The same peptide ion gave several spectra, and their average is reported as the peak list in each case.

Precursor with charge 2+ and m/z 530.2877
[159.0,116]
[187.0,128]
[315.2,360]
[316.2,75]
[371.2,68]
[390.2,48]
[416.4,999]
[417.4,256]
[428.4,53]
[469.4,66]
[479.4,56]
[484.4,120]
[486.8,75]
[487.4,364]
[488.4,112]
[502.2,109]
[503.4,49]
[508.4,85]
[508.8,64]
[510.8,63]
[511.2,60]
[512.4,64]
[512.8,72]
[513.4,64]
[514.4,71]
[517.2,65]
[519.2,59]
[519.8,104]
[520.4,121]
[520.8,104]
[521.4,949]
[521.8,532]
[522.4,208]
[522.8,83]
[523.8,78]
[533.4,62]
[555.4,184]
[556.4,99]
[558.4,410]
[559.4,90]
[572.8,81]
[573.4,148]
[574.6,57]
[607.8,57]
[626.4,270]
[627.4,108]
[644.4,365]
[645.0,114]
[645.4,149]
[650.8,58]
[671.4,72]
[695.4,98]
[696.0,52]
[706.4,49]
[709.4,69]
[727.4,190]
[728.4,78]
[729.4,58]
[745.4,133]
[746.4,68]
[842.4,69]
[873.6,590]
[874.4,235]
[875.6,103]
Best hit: SVSDLAATPAK
Confidence: very high
Modified residues: none | Chemical formula: C45H78N12O17 | Calculated monoisotopic mass: 1058.5608 Da | Bond coverage: 8 of 10
Interpreted peaks: a2 at 159.0, b2 at 187.0, y3 at 315.2, b4-H2O at 371.2, y4 at 416.4, y4 13C at 417.4, y5-H2O at 469.4, b5-H2O at 484.4, y10 2+ at 486.8, y5 at 487.4, y5 13C at 488.4, b5 at 502.2, b5 13C at 503.4, prec-H2O 2+ at 521.4, b6-H2O at 555.4, y6 at 558.4, y6 13C at 559.4, b6 at 573.4, b6 13C at 574.6, b7-H2O at 626.4, b7-H2O 13C at 627.4, b7 at 644.4, y7 at 671.4, b8-H2O at 727.4, b8-H2O 13C at 728.4, b8 at 745.4, b8 13C at 746.4, b9 at 842.4, y9 at 873.6, y9 13C at 874.4

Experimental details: The material is from Danio rerio. Precursor fragmentation: CID. The fragment scans are low resolution (about ±0.5 m/z).